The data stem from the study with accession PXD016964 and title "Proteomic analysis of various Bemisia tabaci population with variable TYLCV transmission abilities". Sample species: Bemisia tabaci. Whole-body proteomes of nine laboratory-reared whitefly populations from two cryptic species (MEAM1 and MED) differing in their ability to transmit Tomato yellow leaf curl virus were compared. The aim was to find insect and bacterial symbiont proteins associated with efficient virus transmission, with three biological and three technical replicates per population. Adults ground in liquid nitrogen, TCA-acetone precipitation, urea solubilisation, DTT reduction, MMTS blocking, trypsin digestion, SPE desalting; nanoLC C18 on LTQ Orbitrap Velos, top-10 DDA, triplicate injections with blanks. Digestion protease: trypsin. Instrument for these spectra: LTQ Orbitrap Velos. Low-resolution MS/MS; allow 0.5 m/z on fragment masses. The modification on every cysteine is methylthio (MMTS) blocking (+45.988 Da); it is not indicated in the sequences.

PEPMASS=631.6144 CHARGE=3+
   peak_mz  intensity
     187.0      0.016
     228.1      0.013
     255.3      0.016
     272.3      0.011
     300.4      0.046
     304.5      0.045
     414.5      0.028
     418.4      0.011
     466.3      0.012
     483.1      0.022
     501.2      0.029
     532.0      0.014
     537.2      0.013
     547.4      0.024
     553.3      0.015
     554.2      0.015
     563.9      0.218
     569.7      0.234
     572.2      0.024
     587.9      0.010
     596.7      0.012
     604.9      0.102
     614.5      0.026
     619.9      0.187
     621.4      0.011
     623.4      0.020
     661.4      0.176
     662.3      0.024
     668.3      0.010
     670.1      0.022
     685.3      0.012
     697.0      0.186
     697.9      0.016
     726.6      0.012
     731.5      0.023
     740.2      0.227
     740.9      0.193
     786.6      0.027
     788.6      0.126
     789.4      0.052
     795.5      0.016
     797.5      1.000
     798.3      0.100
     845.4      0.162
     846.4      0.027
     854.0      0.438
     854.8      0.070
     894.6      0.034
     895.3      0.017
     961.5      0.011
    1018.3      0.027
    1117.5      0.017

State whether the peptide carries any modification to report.
No, nothing to report.

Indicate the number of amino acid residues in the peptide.
16 residues.

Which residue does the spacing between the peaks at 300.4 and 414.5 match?
The match is asparagine (N): gap 114.1, residue mass 114.0.

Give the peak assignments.
304.5 y(2) +ER; 483.1 y(7)^2+; 547.4 y(8)^2+ +E; 604.9 y(9)^2+ +D; 661.4 y(10)^2+ +L; 697.0 y(11)^2+ +A; 740.2 y(12)^2+ +S; 797.5 y(13)^2+ +N; 854.0 y(14)^2+ +L; 300.4 b(3) +DAL; 414.5 b(4) +N; 501.2 b(5) +S; 731.5 y(12)-H2O^2+; 788.6 y(13)-H2O^2+; 563.9 y(14)-H2O^3+; 786.6 b(14)-H2O^2+

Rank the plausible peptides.
DALNSALDEEMERDER (near certain)

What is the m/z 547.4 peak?
m/z 547.4 is assigned as y(8)^2+, that is, the last 8 residues (EEMERDER), charge 2+.